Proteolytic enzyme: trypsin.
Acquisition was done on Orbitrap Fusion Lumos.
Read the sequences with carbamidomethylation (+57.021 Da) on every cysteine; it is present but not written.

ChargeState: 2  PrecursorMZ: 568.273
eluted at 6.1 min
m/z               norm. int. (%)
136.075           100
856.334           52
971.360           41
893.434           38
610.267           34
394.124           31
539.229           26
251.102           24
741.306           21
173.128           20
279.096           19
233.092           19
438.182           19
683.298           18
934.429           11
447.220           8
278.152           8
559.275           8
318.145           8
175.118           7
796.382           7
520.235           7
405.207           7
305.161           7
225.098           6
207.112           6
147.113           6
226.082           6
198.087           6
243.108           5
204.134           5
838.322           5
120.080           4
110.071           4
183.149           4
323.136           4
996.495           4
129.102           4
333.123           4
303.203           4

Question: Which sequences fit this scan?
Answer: QNPLYDTER (secure, 99%)

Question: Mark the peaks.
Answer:
175.12: y(1)
405.21: y(3)
520.24: y(4)
683.30: y(5)
796.38: y(6)
893.43: y(7)
447.22: y(7)++
243.11: b(2)
225.10: b(2)-H2O
226.08: b(2)-NH3
323.14: b(3)-NH3
136.08: imm Y

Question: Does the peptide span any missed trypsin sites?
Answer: No missed cleavages.

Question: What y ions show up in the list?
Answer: y1, y3, y4, y5, y6 and y7.